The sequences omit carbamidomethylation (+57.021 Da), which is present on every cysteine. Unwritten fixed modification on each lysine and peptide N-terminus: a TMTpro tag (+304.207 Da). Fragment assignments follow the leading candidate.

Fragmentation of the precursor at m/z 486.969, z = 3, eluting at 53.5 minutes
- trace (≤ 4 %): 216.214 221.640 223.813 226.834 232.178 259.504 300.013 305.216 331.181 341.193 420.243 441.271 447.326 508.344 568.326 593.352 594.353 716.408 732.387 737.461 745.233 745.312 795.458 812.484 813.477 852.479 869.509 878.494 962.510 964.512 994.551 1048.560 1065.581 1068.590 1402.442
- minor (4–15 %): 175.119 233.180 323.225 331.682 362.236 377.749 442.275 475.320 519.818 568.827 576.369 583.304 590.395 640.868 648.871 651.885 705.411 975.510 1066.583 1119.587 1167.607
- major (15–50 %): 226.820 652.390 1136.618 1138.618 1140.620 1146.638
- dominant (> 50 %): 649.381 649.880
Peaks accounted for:
175.119 → y(1)
377.749 → y(3)++
362.236 → b(1)
475.320 → b(2)
576.369 → b(3)
705.411 → b(4)
852.479 → b(5)
590.395 → y(2)-NH3
737.461 → y(3)-NH3
447.326 → a(2)
305.216 → tag ion
Leading candidate: GLTEFKR
Probability: 90%
PTMs: only the fixed ones
Formula: C54[13C]14H113N13[15N]4O17
Calculated monoisotopic mass: 1457.8851 Da
Share of listed intensity explained: 10%
Observed mass: 1457.885 Da
Order not fixed by the main ion series: none

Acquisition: The sample was digested using trypsin. Spectra were acquired on Orbitrap Fusion Lumos.